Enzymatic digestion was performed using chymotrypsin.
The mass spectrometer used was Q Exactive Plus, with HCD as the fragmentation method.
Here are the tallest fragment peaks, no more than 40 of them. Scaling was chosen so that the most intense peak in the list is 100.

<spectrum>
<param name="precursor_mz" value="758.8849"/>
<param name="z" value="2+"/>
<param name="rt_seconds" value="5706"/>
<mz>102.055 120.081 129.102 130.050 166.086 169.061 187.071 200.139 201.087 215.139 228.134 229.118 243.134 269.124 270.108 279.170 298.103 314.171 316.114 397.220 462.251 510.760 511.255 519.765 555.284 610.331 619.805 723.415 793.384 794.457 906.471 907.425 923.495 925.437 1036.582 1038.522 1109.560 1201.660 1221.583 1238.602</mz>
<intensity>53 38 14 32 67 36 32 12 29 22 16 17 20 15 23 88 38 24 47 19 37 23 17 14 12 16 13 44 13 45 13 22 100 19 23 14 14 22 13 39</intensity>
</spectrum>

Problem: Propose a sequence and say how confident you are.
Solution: EGEPGNKVNLAELF (confidence 0.99)

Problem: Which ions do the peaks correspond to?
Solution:
mz,ion
102.06,a1
120.08,immonium F
166.09,y1
169.06,b2-H2O
187.07,b2
200.14,int. NL-CO
201.09,int. AE
215.14,int. EL-CO
228.13,int. NL
243.13,int. EL
269.12,int. PGN
279.17,y2
298.10,b3-H2O
314.17,int. LAE
316.11,b3
397.22,int. PGNK
510.76,b10-H2O++
511.26,b10-NH3++
519.77,b10++
555.28,b11++
610.33,int. PGNKVN
619.81,b12++
793.38,b8-H2O
907.43,b9-H2O
925.44,b9
1038.52,b10
1109.56,b11
1201.66,y11
1221.58,b12-NH3
1238.60,b12

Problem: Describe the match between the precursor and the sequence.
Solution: The deviation from the calculated m/z of 758.8857 is -1.1 ppm.

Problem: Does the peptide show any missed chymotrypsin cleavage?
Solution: The number of missed sites is 2: after L10 and L13.

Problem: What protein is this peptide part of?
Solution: Peroxiredoxin-5, mitochondrial (PRDX5, P30044), residues 69 to 82.

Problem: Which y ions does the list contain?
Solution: y1, y2 and y11.